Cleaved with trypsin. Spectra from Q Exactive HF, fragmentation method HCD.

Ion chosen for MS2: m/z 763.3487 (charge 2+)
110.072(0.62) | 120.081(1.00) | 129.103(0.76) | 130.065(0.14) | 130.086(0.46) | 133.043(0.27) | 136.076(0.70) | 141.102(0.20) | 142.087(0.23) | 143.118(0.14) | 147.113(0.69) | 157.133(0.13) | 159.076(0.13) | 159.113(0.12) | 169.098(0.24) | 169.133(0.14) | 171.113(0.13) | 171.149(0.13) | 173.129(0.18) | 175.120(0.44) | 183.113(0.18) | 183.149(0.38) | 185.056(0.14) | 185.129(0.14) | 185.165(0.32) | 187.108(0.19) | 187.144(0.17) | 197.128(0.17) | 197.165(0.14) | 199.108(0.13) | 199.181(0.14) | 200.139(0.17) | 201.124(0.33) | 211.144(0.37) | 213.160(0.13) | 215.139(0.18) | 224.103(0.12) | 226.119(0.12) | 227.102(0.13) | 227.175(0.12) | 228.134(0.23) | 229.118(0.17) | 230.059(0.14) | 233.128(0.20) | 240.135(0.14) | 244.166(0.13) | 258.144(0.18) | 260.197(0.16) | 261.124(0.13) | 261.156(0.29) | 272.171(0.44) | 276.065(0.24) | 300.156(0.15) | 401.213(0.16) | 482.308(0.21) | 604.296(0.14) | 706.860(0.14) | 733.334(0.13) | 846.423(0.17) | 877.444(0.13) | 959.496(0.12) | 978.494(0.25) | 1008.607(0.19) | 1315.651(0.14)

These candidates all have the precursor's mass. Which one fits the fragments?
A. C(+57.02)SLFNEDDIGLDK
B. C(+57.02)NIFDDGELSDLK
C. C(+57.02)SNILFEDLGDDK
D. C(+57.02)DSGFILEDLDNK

C(+57.02)DSGFILEDLDNK, choice D. The number of matched b and y ions is 1 for A, 2 for B, 1 for C and 7 for D.

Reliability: secure, 99%
Marked peaks: 120.081 imm F; 129.103 y1-H2O; 130.086 y1-NH3; 133.043 a1; 147.113 y1; 261.156 y2; 276.065 b2; 604.296 y5; 733.334 y6; 846.423 y7; 959.496 y8